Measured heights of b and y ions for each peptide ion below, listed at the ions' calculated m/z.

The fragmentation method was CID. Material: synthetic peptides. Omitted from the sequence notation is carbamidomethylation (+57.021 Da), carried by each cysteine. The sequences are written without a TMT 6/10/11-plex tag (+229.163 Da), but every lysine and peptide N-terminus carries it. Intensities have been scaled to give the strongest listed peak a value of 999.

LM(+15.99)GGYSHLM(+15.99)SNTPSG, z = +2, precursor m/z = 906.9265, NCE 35
260.124	24	y3
343.254	36	b1
361.172	36	y4
475.215	12	y5
490.290	24	b2
496.247	83	b7++
547.311	12	b3
552.789	48	b8++
562.247	71	y6
604.333	36	b4
605.264	24	y11++
626.307	333	b9++
662.285	36	y13++
669.823	95	b10++
709.282	83	y7
726.844	606	b11++
735.803	155	y14++
767.396	155	b5
777.368	999	b12++
822.366	83	y8
825.895	95	b13++
854.428	119	b6
869.411	226	b14++
959.425	48	y9
991.487	202	b7
1046.457	36	y10
1104.571	274	b8
1251.606	119	b9
1323.563	24	y13
1338.638	24	b10
1452.681	48	b11
1470.599	12	y14
1553.729	36	b12

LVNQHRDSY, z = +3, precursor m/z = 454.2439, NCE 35
182.081	413	y1
269.113	174	y2
270.624	87	y4++
339.154	434	y5++
343.254	500	b1
384.140	434	y3
403.183	152	y6++
411.245	195	b5++
442.323	999	b2
460.204	65	y7++
489.296	239	b6++
509.739	65	y8++
540.241	825	y4
546.809	652	b7++
556.366	543	b3
590.325	586	b8++
677.300	739	y5
684.424	348	b4
805.359	43	y6

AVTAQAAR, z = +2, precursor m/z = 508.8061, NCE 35
175.119	440	y1
223.130	30	y4++
246.156	60	y2
301.207	350	b1
309.172	50	y6++
317.193	90	y3
358.706	40	y7++
400.276	320	b2
445.252	110	y4
501.323	999	b3
516.289	120	y5
572.361	260	b4
617.337	390	y6
700.419	549	b5
716.405	569	y7
771.456	529	b6
842.493	619	b7